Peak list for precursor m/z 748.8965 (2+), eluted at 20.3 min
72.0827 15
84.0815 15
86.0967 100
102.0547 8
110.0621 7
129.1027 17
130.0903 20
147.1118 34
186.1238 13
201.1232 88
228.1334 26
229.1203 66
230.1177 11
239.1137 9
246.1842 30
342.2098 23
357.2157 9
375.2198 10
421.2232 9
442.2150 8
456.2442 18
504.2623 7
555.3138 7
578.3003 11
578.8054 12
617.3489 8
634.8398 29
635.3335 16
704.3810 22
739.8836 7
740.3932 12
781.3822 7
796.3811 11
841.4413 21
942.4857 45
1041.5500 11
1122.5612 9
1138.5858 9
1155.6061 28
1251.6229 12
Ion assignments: y1 = 147.1118, y2 = 246.1842, y3 = 375.2198, y4 = 504.2623, y5 = 617.3489, y6 = 704.3810, y7 = 841.4413, y7^2+ = 421.2232, y8 = 942.4857, y9 = 1041.5500, y10 = 1155.6061, y10^2+ = 578.3003, y11^2+ = 634.8398, b2 = 229.1203, b3 = 342.2098, b4 = 456.2442, b5 = 555.3138, b10 = 1122.5612, b11 = 1251.6229, y1-H2O = 129.1027, y1-NH3 = 130.0903, y3-H2O = 357.2157, y10-NH3 = 1138.5858, a2 = 201.1232, precursor-H2O^2+ = 739.8836, precursor-NH3^2+ = 740.3932, int IN = 228.1334, int TH = 239.1137, immonium V = 72.0827, immonium K-NH3 = 84.0815, immonium L/I = 86.0967, immonium E = 102.0547, y10^2+ 13C = 578.8054, y11^2+ 13C = 635.3335
Candidate: DLINVTHSLEEVK, near certain
Modifications: none
Chemical formula: C65H109N17O23
Monoisotopic mass: 1495.7882 Da
Error: -6.5 ppm
Intensity explained: 93%
Bonds covered: 11 of 12
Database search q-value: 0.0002
Taxon: Apis mellifera
Specificity: one end was not made by the enzyme

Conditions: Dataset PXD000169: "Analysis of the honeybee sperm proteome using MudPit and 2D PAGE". Species: Apis mellifera. Sample details: material: sperm; time: adult male, 2-3 weeks after emergence; method: MudPIT, strong cation exchange then C18, Agilent QTOF. The proteins were cleaved with trypsin.